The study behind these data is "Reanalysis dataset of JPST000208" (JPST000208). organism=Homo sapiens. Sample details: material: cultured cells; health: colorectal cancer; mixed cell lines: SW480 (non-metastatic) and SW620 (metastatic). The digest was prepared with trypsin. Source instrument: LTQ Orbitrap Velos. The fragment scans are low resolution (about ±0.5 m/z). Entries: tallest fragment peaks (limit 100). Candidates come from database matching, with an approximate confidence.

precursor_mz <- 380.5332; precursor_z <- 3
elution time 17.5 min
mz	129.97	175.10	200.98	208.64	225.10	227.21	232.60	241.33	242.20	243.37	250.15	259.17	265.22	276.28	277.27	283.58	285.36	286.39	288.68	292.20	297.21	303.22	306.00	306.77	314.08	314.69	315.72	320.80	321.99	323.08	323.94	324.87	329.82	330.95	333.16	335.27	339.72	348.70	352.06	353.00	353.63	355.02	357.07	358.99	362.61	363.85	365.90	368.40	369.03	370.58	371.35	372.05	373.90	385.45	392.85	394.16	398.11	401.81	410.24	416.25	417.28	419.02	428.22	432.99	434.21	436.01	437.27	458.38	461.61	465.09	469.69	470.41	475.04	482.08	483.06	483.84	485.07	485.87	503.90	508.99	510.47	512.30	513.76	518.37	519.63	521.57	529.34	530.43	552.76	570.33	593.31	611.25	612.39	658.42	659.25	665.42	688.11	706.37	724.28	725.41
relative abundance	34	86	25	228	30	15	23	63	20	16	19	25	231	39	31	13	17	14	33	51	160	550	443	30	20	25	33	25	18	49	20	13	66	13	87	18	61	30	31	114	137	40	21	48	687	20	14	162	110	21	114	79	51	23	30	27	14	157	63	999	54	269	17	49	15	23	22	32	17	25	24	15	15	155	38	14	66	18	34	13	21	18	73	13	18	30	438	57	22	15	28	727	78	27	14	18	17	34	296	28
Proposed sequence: HSQEELLQR - 0.99
Mods: none
Calculated mass: 1138.5731 Da
Error: +4.1 ppm
Backbone bonds with an ion: 7 of 8
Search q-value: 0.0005
Source protein: Enhancer of mRNA-decapping protein 4 (EDC4, Q6P2E9)
Protein positions: 966-974
Organism: Homo sapiens
Order not shown by the fragments: H1-S2
Peak assignments: y1 at 175.10; y3++ at 208.64; b2 at 225.10; y4++ at 265.22; b5-H2O++ at 297.21; y2 at 303.22; b5++ at 306.00; b3 at 353.00; b6-H2O++ at 353.63; b6++ at 362.61; y6++ at 394.16; y3 at 416.25; y3 isotope at 417.28; b7++ at 419.02; b4 at 482.08; b4 isotope at 483.06; y4 at 529.34; y4 isotope at 530.43; b5 at 611.25; b5 isotope at 612.39; y5 at 658.42; y5 isotope at 659.25; b6 at 724.28; b6 isotope at 725.41